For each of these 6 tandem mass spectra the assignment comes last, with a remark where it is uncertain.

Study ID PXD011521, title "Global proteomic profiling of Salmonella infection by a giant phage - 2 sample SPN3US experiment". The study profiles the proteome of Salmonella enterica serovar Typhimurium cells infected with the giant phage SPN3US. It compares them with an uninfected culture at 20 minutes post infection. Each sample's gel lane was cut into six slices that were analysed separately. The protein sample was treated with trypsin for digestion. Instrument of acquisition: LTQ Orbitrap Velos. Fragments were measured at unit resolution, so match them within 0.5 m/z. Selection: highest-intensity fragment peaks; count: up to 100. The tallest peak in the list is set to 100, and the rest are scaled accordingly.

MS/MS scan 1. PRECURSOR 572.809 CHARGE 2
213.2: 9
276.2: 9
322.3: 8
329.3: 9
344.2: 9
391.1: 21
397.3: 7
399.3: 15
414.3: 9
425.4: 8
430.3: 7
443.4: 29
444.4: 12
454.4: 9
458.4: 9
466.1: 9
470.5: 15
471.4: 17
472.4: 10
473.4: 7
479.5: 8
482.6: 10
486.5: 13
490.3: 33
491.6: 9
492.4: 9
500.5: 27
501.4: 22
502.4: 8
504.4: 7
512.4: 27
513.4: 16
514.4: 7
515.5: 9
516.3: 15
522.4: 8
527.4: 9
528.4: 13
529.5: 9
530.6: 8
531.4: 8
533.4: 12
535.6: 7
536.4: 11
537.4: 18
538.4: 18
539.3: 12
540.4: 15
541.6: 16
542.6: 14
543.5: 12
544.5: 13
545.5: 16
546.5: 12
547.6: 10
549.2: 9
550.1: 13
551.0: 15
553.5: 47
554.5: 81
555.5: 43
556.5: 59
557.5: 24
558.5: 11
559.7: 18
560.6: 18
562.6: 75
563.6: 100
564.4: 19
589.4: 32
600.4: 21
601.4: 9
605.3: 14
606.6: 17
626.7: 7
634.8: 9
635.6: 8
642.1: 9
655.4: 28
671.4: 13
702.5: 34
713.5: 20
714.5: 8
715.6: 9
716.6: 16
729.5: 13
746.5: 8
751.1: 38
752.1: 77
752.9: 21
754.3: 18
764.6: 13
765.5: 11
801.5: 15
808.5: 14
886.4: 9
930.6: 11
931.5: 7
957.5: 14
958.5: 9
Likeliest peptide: [+42.0106]-ATEVLVVDTR [0.80]
Interpreted peaks: 276.2 [y(2)], 344.2 [b(3)], 391.1 [y(3)], 425.4 [b(4)-H2O], 443.4 [b(4)], 444.4 [b(4) 13C], 490.3 [y(4)], 556.5 [b(5)], 557.5 [b(5) 13C], 563.6 [parent-H2O^2+], 589.4 [y(5)], 655.4 [b(6)], 702.5 [y(6)], 754.3 [b(7)], 801.5 [y(7)], 930.6 [y(8)], 931.5 [y(8) 13C]

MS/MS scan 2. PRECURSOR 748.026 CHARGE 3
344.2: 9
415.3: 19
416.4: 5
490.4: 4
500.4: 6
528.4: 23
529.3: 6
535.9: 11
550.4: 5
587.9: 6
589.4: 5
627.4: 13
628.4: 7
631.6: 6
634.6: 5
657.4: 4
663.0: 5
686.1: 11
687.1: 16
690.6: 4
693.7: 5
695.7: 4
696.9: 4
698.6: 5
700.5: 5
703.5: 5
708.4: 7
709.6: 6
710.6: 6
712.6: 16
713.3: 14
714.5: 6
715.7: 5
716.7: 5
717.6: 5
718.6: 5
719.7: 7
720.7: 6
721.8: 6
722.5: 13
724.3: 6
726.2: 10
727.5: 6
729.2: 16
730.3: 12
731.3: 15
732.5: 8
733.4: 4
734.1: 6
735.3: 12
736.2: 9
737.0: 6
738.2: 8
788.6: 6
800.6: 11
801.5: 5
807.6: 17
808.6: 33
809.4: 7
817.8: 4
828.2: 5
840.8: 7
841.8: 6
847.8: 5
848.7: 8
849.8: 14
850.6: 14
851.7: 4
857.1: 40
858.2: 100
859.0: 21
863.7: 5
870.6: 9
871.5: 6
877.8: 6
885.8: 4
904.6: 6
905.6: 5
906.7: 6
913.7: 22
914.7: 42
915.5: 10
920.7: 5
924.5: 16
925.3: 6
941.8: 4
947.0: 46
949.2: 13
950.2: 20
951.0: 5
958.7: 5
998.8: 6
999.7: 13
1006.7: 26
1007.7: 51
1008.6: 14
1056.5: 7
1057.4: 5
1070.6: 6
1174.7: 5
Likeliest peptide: DLDAIVNEPLH[+15.9949]YDWEQLR [0.30] or DLDAIVNEP[+15.9949]LHYDWEQLR [0.30] or DLDAIVNEPLHYDW[+15.9949]EQLR [0.10]
These differ only in where the modification sits.
Interpreted peaks, taking the likeliest candidate: 344.2 [b(3)], 415.3 [b(4)], 528.4 [b(5)], 529.3 [b(5) 13C], 627.4 [b(6)], 687.1 [y(10)^2+], 731.3 [y(5)], 732.5 [y(5) 13C], 808.6 [y(12)^2+], 849.8 [b(14)^2+], 858.2 [y(13)^2+], 870.6 [b(8)], 871.5 [b(8) 13C], 914.7 [y(14)^2+], 950.2 [y(15)^2+], 1007.7 [y(16)^2+]

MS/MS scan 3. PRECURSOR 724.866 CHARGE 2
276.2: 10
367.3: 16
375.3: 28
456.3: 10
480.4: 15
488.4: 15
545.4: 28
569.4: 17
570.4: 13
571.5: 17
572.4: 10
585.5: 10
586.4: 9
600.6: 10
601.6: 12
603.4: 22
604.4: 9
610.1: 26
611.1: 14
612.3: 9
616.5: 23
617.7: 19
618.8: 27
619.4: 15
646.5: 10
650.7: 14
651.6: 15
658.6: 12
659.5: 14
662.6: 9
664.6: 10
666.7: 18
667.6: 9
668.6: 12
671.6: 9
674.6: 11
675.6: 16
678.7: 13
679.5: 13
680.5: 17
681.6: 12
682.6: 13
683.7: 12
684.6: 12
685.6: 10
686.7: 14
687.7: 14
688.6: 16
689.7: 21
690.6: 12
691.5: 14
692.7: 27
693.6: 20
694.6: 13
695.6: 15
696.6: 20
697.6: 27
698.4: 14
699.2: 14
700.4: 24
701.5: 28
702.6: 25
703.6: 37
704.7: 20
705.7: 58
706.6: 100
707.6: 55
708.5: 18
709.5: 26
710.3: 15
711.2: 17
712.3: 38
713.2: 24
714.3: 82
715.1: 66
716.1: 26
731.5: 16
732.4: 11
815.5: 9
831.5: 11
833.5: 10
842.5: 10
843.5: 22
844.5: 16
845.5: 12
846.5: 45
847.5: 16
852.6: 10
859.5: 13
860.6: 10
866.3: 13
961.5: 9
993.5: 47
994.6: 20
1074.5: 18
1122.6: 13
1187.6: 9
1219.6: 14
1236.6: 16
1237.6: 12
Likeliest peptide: VLNQ[+0.9840]FDDAGIVTR [0.70] or VLN[+0.9840]QFDDAGIVTR [0.25]
These differ only in where the modification sits.
Interpreted peaks, taking the likeliest candidate: 276.2 [y(2)], 375.3 [y(3)], 456.3 [b(4)], 488.4 [y(4)], 545.4 [y(5)], 603.4 [b(5)], 604.4 [b(5) 13C], 616.5 [y(6)], 675.6 [y(12)^2+], 700.4 [b(6)-H2O], 731.5 [y(7)], 833.5 [b(7)], 846.5 [y(8)], 847.5 [y(8) 13C], 961.5 [b(9)], 993.5 [y(9)], 994.6 [y(9) 13C], 1074.5 [b(10)], 1122.6 [y(10)], 1219.6 [y(11)-NH3], 1236.6 [y(11)], 1237.6 [y(11) 13C]

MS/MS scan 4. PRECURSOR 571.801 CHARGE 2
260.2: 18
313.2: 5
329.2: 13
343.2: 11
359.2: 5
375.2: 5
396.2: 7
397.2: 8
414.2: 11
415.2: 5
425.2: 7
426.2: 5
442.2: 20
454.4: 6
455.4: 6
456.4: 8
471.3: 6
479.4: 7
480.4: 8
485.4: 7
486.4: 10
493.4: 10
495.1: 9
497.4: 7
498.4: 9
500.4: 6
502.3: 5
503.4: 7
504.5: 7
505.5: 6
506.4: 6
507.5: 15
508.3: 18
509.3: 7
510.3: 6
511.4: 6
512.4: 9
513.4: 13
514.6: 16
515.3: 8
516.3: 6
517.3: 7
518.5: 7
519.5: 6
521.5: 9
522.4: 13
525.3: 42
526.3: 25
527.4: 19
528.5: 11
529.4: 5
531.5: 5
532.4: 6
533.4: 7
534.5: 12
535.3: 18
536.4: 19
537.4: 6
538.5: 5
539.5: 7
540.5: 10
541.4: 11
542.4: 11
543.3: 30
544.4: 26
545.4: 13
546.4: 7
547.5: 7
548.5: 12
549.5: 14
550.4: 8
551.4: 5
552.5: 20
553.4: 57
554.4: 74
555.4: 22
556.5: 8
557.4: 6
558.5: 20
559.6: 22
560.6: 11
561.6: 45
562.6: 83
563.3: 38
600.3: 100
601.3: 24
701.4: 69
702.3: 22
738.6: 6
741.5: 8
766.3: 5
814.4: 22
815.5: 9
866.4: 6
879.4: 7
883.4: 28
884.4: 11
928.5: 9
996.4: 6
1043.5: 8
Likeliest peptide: VN[+0.9840]NLTPQDLK [0.95]
Interpreted peaks: 260.2 [y(2)], 329.2 [b(3)], 375.2 [y(3)], 414.2 [a(4)], 425.2 [b(4)-NH3], 442.2 [b(4)], 503.4 [y(4)], 515.3 [a(5)], 522.4 [y(9)^2+], 525.3 [b(5)-H2O], 543.3 [b(5)], 562.6 [parent-H2O^2+], 600.3 [y(5)], 601.3 [y(5) 13C], 701.4 [y(6)], 702.3 [y(6) 13C], 814.4 [y(7)], 815.5 [y(7) 13C], 866.4 [b(8)-NH3], 883.4 [b(8)], 884.4 [b(8) 13C], 928.5 [y(8)], 996.4 [b(9)], 1043.5 [y(9)]

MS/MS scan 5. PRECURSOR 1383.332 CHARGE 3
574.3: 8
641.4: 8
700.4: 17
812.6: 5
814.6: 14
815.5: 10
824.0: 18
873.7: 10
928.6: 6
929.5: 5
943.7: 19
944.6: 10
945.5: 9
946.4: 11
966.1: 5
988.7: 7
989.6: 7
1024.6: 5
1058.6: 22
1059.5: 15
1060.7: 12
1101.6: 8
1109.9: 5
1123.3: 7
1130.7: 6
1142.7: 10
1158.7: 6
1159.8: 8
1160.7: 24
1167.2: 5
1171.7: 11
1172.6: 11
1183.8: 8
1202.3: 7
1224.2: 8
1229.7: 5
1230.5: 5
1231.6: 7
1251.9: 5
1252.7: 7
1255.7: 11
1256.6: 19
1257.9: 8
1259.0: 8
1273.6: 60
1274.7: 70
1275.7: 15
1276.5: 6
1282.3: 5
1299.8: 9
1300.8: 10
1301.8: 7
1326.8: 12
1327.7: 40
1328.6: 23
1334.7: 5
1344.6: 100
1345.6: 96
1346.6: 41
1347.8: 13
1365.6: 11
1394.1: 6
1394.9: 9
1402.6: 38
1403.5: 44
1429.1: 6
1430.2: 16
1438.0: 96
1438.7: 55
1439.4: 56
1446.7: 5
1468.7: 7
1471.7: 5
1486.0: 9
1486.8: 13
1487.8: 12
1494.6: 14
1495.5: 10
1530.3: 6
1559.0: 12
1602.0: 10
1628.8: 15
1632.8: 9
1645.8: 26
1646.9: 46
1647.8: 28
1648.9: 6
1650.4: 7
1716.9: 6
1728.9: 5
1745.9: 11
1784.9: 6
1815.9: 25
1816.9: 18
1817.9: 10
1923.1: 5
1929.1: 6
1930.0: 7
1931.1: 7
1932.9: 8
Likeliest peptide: NEQM[+15.9949]AELLSGALAPETLAESFIAVC[+57.0215]GEQLDEN[+0.9840]GQNLIR [0.60] or NEQM[+15.9949]AELLSGALAPETLAESFIAVC[+57.0215]GEQ[+0.9840]LDENGQNLIR [0.25]
These differ only in where the modification sits.
Interpreted peaks, taking the likeliest candidate: 700.4 [y(6)], 815.5 [y(7)], 824.0 [y(14)^2+], 873.7 [y(15)^2+], 1059.5 [y(9)], 1060.7 [y(9) 13C], 1172.6 [y(10)], 1202.3 [b(23)^2+], 1251.9 [b(24)^2+], 1255.7 [b(12)-H2O], 1256.6 [b(12)-NH3], 1273.6 [b(12)], 1300.8 [y(11)], 1301.8 [y(11) 13C], 1327.7 [b(13)-NH3], 1328.6 [b(13)-NH3 13C], 1344.6 [b(13)], 1345.6 [b(13) 13C], 1402.6 [y(25)^2+], 1438.0 [y(26)^2+], 1468.7 [y(13)-H2O], 1486.8 [y(13)], 1487.8 [y(13) 13C], 1494.6 [y(27)^2+], 1530.3 [y(28)^2+], 1559.0 [y(29)^2+], 1628.8 [y(14)-H2O], 1646.9 [y(14)], 1647.8 [y(14) 13C], 1745.9 [y(15)], 1784.9 [b(17)], 1816.9 [y(16)], 1817.9 [y(16) 13C]

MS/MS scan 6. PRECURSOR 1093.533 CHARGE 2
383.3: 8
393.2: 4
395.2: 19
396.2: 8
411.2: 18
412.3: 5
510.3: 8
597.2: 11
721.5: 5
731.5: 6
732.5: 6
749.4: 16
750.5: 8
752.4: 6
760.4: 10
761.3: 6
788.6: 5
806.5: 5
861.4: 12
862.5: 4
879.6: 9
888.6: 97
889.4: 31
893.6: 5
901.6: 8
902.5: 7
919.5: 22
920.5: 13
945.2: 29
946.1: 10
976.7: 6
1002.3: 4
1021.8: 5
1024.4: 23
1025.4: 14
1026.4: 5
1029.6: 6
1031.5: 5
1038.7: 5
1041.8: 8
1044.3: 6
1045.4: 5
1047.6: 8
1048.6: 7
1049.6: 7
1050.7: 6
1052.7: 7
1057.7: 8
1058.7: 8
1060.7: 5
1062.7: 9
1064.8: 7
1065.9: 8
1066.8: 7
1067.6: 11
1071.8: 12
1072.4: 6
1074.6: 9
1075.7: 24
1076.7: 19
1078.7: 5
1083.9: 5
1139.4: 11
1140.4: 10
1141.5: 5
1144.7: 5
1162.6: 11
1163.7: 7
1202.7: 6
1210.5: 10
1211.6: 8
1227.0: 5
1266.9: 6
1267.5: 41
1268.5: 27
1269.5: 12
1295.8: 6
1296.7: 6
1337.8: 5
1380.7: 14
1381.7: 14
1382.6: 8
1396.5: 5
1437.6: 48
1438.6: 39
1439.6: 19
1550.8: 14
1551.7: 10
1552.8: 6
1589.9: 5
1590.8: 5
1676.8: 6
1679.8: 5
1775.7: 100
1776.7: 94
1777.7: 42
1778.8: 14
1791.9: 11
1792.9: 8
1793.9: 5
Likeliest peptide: SPLLPQLGLGADYTYSN[+0.9840]GYR [0.90]
Interpreted peaks: 383.3 [a(4)], 393.2 [b(4)-H2O], 395.2 [y(3)], 411.2 [b(4)], 412.3 [b(4) 13C], 510.3 [y(4)], 597.2 [y(5)], 721.5 [a(7)], 731.5 [b(7)-H2O], 749.4 [b(7)], 750.5 [b(7) 13C], 760.4 [y(6)], 761.3 [y(6) 13C], 788.6 [b(8)-H2O], 806.5 [b(8)], 861.4 [y(7)], 862.5 [y(7) 13C], 879.6 [y(16)-H2O^2+], 888.6 [y(16)^2+], 901.6 [b(9)-H2O], 919.5 [b(9)], 920.5 [b(9) 13C], 945.2 [y(17)^2+], 976.7 [b(10)], 1024.4 [y(8)], 1025.4 [y(8) 13C], 1029.6 [b(11)-H2O], 1047.6 [b(11)], 1139.4 [y(9)], 1144.7 [b(12)-H2O], 1162.6 [b(12)], 1163.7 [b(12) 13C], 1210.5 [y(10)], 1211.6 [y(10) 13C], 1267.5 [y(11)], 1268.5 [y(11) 13C], 1380.7 [y(12)], 1381.7 [y(12) 13C], 1437.6 [y(13)], 1438.6 [y(13) 13C], 1550.8 [y(14)], 1551.7 [y(14) 13C], 1589.9 [b(15)], 1590.8 [b(15) 13C], 1676.8 [b(16)], 1775.7 [y(16)], 1776.7 [y(16) 13C], 1791.9 [b(17)], 1792.9 [b(17) 13C]